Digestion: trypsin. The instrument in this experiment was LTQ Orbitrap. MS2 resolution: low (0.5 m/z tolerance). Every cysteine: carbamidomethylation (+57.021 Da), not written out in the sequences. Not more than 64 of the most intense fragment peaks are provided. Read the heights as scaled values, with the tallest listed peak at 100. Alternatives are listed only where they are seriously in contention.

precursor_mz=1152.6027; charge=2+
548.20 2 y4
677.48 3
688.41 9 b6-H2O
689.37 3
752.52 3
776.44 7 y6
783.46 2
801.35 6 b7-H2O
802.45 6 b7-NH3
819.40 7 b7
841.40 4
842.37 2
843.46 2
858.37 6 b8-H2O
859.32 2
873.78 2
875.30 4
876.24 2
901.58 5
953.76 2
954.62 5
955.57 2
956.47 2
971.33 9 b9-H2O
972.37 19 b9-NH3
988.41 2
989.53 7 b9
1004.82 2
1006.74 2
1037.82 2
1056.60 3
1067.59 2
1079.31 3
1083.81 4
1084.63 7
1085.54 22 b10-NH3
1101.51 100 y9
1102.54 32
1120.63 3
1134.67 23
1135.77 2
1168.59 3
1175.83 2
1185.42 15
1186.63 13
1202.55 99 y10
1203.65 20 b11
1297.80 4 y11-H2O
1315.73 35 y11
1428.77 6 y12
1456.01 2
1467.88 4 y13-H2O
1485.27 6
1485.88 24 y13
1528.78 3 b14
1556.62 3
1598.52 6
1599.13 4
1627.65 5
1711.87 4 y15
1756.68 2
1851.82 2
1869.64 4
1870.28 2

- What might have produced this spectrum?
  1. EMAFNLLGLLTPEVVELCQK [confident]